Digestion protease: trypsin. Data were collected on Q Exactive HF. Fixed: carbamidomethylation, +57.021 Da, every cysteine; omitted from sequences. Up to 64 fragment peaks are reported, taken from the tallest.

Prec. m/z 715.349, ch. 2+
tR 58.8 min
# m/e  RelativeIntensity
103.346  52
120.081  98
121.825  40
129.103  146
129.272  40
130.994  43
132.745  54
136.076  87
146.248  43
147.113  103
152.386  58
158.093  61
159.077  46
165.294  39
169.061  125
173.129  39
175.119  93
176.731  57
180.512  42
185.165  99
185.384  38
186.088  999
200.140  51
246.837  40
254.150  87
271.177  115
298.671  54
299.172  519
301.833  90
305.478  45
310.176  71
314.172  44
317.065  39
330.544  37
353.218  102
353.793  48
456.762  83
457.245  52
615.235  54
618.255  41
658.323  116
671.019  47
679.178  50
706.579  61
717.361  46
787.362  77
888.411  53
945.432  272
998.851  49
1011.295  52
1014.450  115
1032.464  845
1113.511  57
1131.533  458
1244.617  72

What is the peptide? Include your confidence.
{"ANIVSGTESNFYK": "99%"}

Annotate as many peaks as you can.
y1 at 147.113 | y2 at 310.176 | y3 at 457.245 | y5 at 658.323 | y6 at 787.362 | y7 at 888.411 | y8 at 945.432 | y9 at 1032.464 | y10 at 1131.533 | y11 at 1244.617 | b2 at 186.088 | b3 at 299.172 | y1-H2O at 129.103 | y9-H2O at 1014.450 | b2-NH3 at 169.061 | a2 at 158.093 | a3 at 271.177 | internal-GT at 159.077 | imm. F at 120.081 | imm. Y at 136.076

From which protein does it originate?
Metalloendopeptidase (nas-15, A0A2B4REZ7), residues 176 to 188.

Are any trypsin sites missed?
None.

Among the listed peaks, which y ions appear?
y1, y2, y3, y5, y6, y7, y8, y9, y10 and y11.